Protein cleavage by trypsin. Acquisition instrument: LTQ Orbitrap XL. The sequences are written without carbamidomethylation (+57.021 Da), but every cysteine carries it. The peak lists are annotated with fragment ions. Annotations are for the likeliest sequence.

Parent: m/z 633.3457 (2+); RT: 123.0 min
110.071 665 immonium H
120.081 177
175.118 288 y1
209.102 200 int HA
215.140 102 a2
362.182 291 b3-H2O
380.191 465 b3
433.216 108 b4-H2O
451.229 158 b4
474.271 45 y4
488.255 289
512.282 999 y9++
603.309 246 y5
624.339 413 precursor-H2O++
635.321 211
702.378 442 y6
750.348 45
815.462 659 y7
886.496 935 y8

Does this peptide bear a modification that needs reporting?
None to report.

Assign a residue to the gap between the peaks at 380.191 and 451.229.
The peaks are 71.038 apart, matching alanine (A) with residue mass 71.037.

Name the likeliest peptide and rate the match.
ELHALVELGER
How sure: confident

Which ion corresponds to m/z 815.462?
m/z 815.462 is assigned as y7, that is, the last 7 residues (LVELGER), charge 1+.